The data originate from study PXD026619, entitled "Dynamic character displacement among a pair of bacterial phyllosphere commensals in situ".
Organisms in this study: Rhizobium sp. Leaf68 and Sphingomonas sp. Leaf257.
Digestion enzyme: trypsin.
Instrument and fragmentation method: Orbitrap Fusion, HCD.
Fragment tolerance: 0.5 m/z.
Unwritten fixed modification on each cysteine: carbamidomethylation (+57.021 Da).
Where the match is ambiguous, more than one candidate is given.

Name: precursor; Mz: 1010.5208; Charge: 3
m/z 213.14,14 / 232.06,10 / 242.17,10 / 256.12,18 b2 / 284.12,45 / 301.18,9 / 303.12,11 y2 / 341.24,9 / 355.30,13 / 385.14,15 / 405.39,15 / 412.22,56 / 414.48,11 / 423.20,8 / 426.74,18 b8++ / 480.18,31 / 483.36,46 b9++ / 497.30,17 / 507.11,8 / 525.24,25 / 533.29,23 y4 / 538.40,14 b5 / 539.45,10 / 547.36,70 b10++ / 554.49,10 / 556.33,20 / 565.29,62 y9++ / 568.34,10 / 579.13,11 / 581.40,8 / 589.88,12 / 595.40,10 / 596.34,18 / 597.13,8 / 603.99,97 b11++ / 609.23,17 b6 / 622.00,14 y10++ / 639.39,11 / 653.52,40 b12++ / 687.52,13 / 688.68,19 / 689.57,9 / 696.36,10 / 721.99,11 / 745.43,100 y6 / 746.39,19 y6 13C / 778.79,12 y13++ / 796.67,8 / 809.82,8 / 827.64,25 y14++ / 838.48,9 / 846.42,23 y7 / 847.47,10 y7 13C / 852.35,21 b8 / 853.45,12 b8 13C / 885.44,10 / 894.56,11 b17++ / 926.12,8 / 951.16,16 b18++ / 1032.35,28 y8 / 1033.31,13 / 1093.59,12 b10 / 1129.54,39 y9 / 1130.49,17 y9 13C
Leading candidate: RVPNAADQLQLVAPDAQLPWTPDTEQR
Assignment confidence: 0.99
Modified residues: none
Matched intensity: 59%
Bonds covered: 17 of 26
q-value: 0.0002
Precursor neutral mass: 3028.541 Da